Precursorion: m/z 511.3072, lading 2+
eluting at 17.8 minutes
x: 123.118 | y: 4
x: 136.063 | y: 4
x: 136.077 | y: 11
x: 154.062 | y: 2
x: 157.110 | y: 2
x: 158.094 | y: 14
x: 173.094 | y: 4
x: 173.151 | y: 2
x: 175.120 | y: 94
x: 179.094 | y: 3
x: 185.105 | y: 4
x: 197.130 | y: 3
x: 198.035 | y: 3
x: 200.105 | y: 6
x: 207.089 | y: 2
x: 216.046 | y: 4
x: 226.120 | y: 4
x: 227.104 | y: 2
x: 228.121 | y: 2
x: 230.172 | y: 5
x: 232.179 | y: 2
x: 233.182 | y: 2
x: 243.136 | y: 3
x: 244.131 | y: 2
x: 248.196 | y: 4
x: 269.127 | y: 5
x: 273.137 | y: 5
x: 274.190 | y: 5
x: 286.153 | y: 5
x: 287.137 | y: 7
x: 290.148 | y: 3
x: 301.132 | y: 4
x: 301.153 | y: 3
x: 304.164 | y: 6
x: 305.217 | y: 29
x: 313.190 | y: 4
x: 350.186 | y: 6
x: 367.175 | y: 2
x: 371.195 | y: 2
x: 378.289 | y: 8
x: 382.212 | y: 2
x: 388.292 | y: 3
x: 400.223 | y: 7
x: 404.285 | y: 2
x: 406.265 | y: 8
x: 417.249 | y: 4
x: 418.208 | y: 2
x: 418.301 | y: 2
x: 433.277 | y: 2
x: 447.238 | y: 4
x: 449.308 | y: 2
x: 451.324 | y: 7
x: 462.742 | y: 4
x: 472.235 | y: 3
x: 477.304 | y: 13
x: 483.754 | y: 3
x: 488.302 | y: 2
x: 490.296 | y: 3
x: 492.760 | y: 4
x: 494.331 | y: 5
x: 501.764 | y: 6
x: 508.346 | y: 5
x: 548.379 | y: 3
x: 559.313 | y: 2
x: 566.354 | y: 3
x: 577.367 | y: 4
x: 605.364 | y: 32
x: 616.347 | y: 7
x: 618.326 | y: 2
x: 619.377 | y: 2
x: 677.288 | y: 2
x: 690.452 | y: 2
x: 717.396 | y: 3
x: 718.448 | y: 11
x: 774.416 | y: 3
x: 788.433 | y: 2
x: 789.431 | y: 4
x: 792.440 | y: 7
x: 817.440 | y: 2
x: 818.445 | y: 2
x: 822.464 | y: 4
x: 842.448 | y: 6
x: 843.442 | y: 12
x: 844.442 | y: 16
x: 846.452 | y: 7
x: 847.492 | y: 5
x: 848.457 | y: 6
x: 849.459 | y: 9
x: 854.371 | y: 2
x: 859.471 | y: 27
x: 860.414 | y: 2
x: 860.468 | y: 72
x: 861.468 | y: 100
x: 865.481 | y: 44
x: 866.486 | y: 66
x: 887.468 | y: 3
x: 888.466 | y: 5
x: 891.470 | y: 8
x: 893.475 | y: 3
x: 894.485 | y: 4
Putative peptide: (tmtpro)-TAAALDR, probability 0.75
Peak annotations: 175.12 [y1]; 290.15 [y2]; 616.35 [y6]; 406.27 [b1]; 477.30 [b2]; 619.38 [b4]; 847.49 [b6]; 157.11 [y1-H2O]; 158.09 [y1-NH3]; 449.31 [a2]; 305.22 [whole tag]

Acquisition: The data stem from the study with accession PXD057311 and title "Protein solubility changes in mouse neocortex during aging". Organism: Mus musculus. The sample: run type: fraction series; material: neocortex; fraction: basic pH fraction 42. The protein sample was treated with trypsin for digestion. Fragment spectra were generated by HCD and measured on Orbitrap Exploris 480.